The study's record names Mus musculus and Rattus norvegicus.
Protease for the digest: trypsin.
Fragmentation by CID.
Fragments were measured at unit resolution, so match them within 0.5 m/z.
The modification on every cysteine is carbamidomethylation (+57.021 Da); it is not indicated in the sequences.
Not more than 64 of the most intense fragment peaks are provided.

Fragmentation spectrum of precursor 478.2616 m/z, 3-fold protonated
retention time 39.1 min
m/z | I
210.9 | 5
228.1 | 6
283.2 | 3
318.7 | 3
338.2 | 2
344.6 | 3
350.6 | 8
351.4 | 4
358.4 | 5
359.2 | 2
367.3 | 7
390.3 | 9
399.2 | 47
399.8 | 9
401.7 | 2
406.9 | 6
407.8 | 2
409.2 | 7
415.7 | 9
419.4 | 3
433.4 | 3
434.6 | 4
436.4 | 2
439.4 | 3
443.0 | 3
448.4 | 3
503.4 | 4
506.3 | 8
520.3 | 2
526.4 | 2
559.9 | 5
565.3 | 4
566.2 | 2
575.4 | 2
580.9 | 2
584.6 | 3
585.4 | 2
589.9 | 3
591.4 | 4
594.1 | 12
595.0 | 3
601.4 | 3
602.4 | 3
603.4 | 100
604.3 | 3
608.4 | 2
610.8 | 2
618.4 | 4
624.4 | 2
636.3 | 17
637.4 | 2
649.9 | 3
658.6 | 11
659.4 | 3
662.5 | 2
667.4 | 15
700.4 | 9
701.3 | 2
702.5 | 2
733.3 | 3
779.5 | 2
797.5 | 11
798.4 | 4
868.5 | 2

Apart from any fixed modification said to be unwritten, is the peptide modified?
Negative.

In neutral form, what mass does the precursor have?
1431.763 Da, i.e. (m/z − 1.00728) × 3.

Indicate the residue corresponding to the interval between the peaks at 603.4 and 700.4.
The gap equals 97.0 and corresponds to proline (P), which has a residue mass of 97.1.

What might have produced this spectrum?
VQSLHAPPPSMIR (0.99)

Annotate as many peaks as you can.
y5+ = 603.4, y7++ = 399.2, b6+ = 636.3, y12++ = 667.4, y12-H2O++ = 658.6, y7+ = 797.5, y6+ = 700.4, b8++ = 415.7, y7-H2O++ = 390.3, y6++ = 350.6, y4+ = 506.3, b7++ = 367.3, b2+ = 228.1, y10++ = 559.9, b5+ = 565.3, y9++ = 503.4, y7+ M+1 = 798.4, b6-H2O+ = 618.4, b6++ = 318.7, y5+ M+1 = 604.3, y8+ = 868.5, y6+ M+1 = 701.3, b6+ M+1 = 637.4

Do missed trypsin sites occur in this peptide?
The peptide contains none.

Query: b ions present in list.
b2, b5, b6, b7 and b8.

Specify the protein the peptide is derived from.
Rho GTPase-activating protein 32 (Arhgap32, Q811P8, Mus musculus), residues 1586 to 1598 (other genes whose proteins hold it: 2).